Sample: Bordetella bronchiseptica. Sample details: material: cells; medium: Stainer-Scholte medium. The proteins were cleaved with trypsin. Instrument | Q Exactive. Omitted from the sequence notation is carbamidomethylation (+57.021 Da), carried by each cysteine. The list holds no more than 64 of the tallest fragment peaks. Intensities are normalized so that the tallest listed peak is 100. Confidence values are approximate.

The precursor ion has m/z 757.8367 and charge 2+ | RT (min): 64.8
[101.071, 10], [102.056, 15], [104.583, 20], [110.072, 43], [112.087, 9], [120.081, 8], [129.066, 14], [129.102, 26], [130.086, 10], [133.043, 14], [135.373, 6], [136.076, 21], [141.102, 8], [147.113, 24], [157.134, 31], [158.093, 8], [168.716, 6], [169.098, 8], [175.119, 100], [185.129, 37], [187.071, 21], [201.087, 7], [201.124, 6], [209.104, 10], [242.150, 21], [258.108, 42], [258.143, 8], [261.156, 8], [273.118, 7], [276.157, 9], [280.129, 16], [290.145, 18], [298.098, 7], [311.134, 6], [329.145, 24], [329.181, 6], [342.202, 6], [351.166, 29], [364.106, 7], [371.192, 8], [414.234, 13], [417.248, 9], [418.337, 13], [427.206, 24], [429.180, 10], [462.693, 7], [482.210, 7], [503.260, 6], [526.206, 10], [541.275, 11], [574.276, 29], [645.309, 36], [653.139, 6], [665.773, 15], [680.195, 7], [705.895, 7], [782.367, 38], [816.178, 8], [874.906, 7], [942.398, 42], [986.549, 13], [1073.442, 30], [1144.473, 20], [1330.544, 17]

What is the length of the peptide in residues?
Peptide length = 13 residues.

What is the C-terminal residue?
R, that is, arginine.

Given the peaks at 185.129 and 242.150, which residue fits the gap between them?
For a gap of 57.021, the match is glycine (G), with residue mass 57.021.

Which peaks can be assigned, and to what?
101.071 -> int. AG-CO; 102.056 -> Imm-E; 110.072 -> Imm-H; 112.087 -> Imm-R-NH3; 120.081 -> Imm-F; 129.066 -> int. AG; 133.043 -> Imm-C(cam); 157.134 -> a2; 158.093 -> y1-NH3; 175.119 -> y1; 185.129 -> b2; 187.071 -> int. GE; 201.087 -> int. EA; 209.104 -> int. HA; 242.150 -> b3; 258.108 -> int. AGE; 273.118 -> y2-NH3; 290.145 -> y2; 298.098 -> int. CH; 329.145 -> int. AGEA; 371.192 -> b4; 427.206 -> y3; 462.693 -> y7-H2O++; 574.276 -> y4; 645.309 -> y5; 665.773 -> y11++; 782.367 -> y6; 942.398 -> y7; 1073.442 -> y8; 1144.473 -> y9; 1330.544 -> y11

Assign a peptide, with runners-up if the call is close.
IAGEAMCHAFHDR
P(correct): 0.99

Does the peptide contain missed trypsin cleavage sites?
Count: 0.

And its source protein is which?
3-beta hydroxysteroid dehydrogenase/isomerase family protein (L490_4978, A0ABR4RIZ2), residues 156 to 168.

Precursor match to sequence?
Using the theoretical m/z of 757.8350, one obtains an error of +2.2 ppm.